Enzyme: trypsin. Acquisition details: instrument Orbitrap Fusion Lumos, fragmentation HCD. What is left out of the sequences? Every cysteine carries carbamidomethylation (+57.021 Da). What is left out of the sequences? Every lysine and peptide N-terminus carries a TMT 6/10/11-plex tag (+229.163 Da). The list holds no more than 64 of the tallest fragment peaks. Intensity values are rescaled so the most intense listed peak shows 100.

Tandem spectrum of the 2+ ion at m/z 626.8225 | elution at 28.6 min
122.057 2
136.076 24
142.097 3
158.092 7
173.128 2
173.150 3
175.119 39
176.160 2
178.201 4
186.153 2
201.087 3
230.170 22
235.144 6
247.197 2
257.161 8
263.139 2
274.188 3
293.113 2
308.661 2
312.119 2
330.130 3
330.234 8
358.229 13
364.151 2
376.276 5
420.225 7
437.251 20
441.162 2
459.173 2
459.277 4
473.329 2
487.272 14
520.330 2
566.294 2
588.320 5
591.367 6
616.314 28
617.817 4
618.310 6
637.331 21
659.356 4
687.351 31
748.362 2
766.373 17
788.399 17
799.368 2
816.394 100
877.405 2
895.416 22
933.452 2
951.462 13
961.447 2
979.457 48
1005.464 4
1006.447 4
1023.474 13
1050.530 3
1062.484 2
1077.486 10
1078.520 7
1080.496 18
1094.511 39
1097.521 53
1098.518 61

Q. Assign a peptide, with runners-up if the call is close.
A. QEEAEYVR
Confidence: confident

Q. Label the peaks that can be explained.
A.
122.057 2 ?
136.076 24 imm. Y
142.097 3 ?
158.092 7 y1-17
173.128 2 ?
173.150 3 ?
175.119 39 y1
176.160 2 ?
178.201 4 ?
186.153 2 ?
201.087 3 internal EA
230.170 22 intact tag
235.144 6 internal YV-28
247.197 2 ?
257.161 8 y2-17
263.139 2 internal YV
274.188 3 y2
293.113 2 internal EY
308.661 2 ?
312.119 2 internal EEA-18
330.130 3 internal EEA
330.234 8 a1
358.229 13 b1
364.151 2 internal AEY
376.276 5 ?
420.225 7 y3-17
437.251 20 y3
441.162 2 ?
459.173 2 internal EEAE
459.277 4 a2
473.329 2 ?
487.272 14 b2
520.330 2 ?
566.294 2 y4
588.320 5 a3
591.367 6 ?
616.314 28 b3
617.817 4 p-18^2
618.310 6 p-17^2
637.331 21 y5
659.356 4 a4
687.351 31 b4
748.362 2 y6-18
766.373 17 y6
788.399 17 a5
799.368 2 b5-17
816.394 100 b5
877.405 2 y7-18
895.416 22 y7
933.452 2 ?
951.462 13 a6
961.447 2 b6-18
979.457 48 b6
1005.464 4 ?
1006.447 4 ?
1023.474 13 ?
1050.530 3 a7
1062.484 2 ?
1077.486 10 ?
1078.520 7 b7
1080.496 18 ?
1094.511 39 ?
1097.521 53 ?
1098.518 61 ?

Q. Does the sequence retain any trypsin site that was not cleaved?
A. It has none.